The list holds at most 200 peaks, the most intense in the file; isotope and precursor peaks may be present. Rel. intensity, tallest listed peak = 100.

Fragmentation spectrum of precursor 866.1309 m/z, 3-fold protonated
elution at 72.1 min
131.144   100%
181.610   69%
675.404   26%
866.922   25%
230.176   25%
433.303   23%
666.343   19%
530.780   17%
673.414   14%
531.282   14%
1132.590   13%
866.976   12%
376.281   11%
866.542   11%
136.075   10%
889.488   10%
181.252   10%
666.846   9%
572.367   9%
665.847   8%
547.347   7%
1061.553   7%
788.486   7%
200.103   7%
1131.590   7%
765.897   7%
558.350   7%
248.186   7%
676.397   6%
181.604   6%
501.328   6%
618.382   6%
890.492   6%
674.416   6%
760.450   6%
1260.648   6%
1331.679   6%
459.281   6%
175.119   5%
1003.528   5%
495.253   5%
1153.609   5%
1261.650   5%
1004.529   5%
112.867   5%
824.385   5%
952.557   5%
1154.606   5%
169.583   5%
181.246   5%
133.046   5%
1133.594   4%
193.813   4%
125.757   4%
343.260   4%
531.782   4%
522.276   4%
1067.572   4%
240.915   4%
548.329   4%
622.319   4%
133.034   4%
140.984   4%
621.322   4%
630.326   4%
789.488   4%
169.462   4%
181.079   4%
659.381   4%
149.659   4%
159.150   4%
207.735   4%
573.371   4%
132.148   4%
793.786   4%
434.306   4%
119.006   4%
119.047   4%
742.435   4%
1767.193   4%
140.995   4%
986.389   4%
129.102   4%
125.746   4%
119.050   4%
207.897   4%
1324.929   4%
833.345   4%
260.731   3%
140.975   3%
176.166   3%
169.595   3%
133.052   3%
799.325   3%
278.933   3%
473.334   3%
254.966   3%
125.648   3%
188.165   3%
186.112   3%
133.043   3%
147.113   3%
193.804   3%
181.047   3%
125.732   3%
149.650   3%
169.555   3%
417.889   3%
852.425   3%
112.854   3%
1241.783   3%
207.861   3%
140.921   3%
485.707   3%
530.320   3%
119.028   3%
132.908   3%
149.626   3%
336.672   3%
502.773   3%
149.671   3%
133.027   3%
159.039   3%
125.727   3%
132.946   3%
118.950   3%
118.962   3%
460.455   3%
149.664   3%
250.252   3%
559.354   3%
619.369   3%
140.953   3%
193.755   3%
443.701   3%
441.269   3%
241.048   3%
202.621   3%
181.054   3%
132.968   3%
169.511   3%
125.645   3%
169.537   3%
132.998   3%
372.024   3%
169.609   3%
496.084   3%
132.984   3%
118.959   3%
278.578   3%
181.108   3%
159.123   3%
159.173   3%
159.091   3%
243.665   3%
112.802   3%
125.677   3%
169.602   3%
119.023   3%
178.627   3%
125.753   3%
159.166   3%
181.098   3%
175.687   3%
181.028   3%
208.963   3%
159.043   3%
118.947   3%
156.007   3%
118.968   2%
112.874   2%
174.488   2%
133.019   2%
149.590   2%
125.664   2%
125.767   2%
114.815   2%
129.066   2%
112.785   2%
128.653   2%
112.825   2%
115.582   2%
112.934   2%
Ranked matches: {"(+229.16)-IGTATSENGAQAISDYLGANGK(+229.16)": "near certain"}
Modifications: a TMT 6/10/11-plex tag on the N-terminus and a TMT 6/10/11-plex tag on K22
Backbone bonds with an ion: 15 of 21
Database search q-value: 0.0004
Organism: Escherichia coli
Specificity: one end was not made by the enzyme
Order not fixed by the main ion series: G2-T3, G9-A10, Q11-I13, S14-Y16
Fragment annotation:
mz,ion
131.144,reporter
132.148,reporter M+1
136.075,imm Y
343.260,b1
376.281,y1
433.303,y2
434.306,y2 M+1
473.334,a3
501.328,b3
530.320,y3-NH3
547.347,y3
572.367,b4
573.371,b4 M+1
618.382,y4
673.414,b5
674.416,b5 M+1
675.404,y5
742.435,b6-H2O
760.450,b6
788.486,y6
789.488,y6 M+1
889.488,b7
890.492,b7 M+1
1003.528,b8
1004.529,b8 M+1
1131.590,b10
1153.609,y9
1154.606,y9 M+1

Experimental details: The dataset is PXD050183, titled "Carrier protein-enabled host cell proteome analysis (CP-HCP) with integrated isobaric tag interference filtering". The sample was prepared from Escherichia coli. Proteolytic enzyme: trypsin. The spectra come from Orbitrap Fusion, and fragmentation was by HCD.